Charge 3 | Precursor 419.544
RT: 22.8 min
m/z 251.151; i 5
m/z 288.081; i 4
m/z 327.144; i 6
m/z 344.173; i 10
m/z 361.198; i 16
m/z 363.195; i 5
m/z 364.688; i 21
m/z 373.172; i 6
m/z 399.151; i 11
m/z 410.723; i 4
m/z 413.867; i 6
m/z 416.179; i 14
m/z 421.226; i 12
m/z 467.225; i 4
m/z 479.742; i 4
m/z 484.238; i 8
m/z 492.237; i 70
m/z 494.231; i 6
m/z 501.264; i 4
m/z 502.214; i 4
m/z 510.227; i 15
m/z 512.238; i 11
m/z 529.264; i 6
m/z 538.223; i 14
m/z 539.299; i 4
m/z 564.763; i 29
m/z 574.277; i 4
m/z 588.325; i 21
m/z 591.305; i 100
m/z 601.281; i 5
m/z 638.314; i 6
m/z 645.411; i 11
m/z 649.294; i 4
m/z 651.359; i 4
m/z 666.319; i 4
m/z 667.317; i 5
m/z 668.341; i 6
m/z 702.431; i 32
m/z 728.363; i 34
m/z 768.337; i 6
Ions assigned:
591.305,y4
492.237,y3
728.363,y5
564.763,y9²⁺
364.688,y5²⁺
361.198,y2
416.179,b4
421.226,y6²⁺
512.238,b5-NH3
399.151,b4-NH3
344.173,y2-NH3
529.264,b5
413.867,p-NH3³⁺
251.151,internal LH
666.319,b6
288.081,internal GDD
501.264,a5
649.294,b6-NH3
574.277,y4-NH3
Peptide: KGDDLHVMWR (confident)
Formula: C55H85N17O15S
Monoisotopic mass: 1255.6132 Da
Cleavages seen: 6 of 9
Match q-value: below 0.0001
Neutral mass: 1255.610 Da
Residues whose order the peaks leave open: G2-D4, W9-R10

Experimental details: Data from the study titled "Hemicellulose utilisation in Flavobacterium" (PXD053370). The sample derives from Flavobacterium sp. F52. Recorded for this sample: strain: DSM2064 (UW101); material: whole cells; medium: minimal A medium with xyloglucan. Digestion was done with trypsin. Which instrument? Orbitrap Fusion.